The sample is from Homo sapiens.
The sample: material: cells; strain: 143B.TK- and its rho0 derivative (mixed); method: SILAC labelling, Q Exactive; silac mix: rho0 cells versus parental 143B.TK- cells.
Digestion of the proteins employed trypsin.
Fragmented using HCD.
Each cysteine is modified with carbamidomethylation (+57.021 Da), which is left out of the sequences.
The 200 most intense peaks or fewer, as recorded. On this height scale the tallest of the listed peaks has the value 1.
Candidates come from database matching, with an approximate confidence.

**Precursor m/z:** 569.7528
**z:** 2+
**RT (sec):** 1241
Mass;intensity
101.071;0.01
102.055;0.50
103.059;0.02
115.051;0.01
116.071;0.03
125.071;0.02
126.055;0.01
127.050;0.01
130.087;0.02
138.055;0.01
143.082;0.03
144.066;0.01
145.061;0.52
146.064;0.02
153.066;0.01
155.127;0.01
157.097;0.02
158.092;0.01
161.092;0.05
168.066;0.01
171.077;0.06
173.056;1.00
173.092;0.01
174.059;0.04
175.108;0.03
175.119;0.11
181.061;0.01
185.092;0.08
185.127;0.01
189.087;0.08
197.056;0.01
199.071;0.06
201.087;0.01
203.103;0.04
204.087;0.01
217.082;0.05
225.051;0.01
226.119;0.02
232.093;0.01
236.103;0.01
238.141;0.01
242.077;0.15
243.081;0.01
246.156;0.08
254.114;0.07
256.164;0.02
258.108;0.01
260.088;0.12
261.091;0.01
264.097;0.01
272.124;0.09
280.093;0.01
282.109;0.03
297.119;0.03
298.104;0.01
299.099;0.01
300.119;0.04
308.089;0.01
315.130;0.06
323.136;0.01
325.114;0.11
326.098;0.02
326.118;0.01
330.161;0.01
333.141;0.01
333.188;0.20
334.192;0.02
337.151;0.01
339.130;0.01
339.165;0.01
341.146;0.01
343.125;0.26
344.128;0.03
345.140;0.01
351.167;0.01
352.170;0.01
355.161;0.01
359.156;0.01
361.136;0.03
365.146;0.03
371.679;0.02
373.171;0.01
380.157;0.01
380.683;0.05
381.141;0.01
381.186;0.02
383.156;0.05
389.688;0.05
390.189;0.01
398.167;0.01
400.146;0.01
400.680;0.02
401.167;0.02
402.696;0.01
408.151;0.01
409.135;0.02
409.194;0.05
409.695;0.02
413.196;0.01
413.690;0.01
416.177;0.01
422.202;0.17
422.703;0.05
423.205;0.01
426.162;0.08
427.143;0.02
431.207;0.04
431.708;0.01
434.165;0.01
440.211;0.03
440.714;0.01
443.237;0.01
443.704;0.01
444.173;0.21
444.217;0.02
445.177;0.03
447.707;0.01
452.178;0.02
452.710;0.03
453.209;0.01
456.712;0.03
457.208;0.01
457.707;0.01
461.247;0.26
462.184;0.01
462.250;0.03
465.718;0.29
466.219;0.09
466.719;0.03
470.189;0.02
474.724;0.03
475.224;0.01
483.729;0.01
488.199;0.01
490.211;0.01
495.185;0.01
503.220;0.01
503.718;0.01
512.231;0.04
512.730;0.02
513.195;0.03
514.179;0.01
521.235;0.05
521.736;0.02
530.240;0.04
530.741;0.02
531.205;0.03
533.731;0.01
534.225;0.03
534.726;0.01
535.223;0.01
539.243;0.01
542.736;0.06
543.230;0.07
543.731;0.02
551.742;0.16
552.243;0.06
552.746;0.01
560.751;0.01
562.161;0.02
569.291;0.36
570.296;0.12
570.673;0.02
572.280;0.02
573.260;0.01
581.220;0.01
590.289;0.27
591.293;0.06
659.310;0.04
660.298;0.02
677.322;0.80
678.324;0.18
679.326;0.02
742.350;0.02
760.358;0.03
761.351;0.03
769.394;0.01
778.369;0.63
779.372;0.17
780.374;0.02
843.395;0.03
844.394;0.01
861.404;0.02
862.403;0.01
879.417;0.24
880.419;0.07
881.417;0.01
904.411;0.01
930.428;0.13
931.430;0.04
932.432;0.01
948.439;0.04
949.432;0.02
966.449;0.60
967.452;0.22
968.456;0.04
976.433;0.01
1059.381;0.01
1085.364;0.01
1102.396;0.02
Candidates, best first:
* [+43.0058]-ESTTSEQSAR	0.99
Modified residues: carbamylation on the N-terminus | Chemical formula: C42H71N15O22 | Error: +1.1 ppm | Explained intensity: 68% | Cleavages seen: 9 of 9 | Source protein: ATP synthase F(1) complex subunit gamma, mitochondrial (ATP5F1C, P36542) | Residues: 244-253 | Species: Homo sapiens
Interpreted peaks: {"175.12": "y1", "246.16": "y2", "333.19": "y3", "461.25": "y4", "590.29": "y5", "677.32": "y6", "339.17": "y6^2", "778.37": "y7", "389.69": "y7^2", "879.42": "y8", "440.21": "y8^2", "966.45": "y9", "483.73": "y9^2", "173.06": "b1", "260.09": "b2", "361.14": "b3", "462.18": "b4", "158.09": "y1-NH3", "443.24": "y4-H2O", "444.22": "y4-NH3", "572.28": "y5-H2O", "573.26": "y5-NH3", "659.31": "y6-H2O", "660.30": "y6-NH3", "330.16": "y6-H2O^2", "760.36": "y7-H2O", "380.68": "y7-H2O^2", "861.40": "y8-H2O", "431.21": "y8-H2O^2", "948.44": "y9-H2O", "474.72": "y9-H2O^2", "242.08": "b2-H2O", "343.13": "b3-H2O", "444.17": "b4-H2O", "531.21": "b5-H2O", "145.06": "a1", "232.09": "a2", "333.14": "a3", "560.75": "precursor-H2O^2", "161.09": "int. ST-CO", "171.08": "int. ST-H2O", "175.11": "int. TT-CO", "185.09": "int. TT-H2O", "189.09": "int. ST", "199.07": "int. SE-H2O", "203.10": "int. TT", "217.08": "int. SE", "258.11": "int. EQ", "345.14": "int. SEQ", "416.18": "int. EQSA", "101.07": "immonium Q", "102.06": "immonium E", "103.06": "immonium E M+1", "146.06": "a1 M+1", "174.06": "b1 M+1", "243.08": "b2-H2O M+1", "261.09": "b2 M+1", "334.19": "y3 M+1", "344.13": "b3-H2O M+1", "381.19": "y7-H2O^2 M+1", "390.19": "y7^2 M+1", "431.71": "y8-H2O^2 M+1", "440.71": "y8^2 M+1", "445.18": "b4-H2O M+1", "462.25": "y4 M+1", "475.22": "y9-H2O^2 M+1", "591.29": "y5 M+1", "678.32": "y6 M+1", "679.33": "y6 M+2", "779.37": "y7 M+1", "780.37": "y7 M+2", "862.40": "y8-H2O M+1", "880.42": "y8 M+1", "881.42": "y8 M+2", "967.45": "y9 M+1", "968.46": "y9 M+2"}